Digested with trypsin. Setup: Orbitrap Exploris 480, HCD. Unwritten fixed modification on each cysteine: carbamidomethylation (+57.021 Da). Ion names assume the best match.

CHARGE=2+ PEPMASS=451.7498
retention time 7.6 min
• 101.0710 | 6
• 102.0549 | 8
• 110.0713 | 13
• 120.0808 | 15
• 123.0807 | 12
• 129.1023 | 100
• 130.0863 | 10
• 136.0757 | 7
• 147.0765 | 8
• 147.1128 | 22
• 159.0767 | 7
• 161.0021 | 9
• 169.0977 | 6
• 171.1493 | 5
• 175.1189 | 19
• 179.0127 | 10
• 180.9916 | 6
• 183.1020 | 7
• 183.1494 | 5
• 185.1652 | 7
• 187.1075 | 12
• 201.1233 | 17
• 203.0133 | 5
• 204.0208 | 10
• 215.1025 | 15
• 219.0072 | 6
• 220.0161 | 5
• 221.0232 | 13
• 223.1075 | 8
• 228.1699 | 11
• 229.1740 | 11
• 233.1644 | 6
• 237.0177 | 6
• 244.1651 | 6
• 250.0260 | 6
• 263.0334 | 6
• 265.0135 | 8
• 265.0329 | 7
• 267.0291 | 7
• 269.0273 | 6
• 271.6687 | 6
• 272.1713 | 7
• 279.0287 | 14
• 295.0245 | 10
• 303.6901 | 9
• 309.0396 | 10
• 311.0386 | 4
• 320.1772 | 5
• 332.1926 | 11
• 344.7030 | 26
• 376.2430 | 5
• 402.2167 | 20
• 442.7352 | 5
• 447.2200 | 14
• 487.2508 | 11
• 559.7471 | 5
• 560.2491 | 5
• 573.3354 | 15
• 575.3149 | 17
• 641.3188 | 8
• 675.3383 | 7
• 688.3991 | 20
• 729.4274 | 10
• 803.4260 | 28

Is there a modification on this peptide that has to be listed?
No, nothing to report.

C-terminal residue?
The residue is lysine (K).

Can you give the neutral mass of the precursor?
901.485 Da, the result of (m/z minus 1.00728) times 2.

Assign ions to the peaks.
147.1128 = y1; 332.1926 = y3; 447.2200 = y4; 575.3149 = y5; 688.3991 = y6; 344.7030 = y6^2; 803.4260 = y7; 402.2167 = y7^2; 215.1025 = b2; 129.1023 = y1-H2O; 130.0863 = y1-NH3; 187.1075 = a2; 101.0710 = immonium Q

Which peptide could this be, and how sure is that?
VDLKDGQK (high, 99%)

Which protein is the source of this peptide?
ATP-dependent zinc metalloprotease FtsH (hflB, A0A2A2UPZ9, Streptomyces albidoflavus), residues 66 to 73.

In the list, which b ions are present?
b2.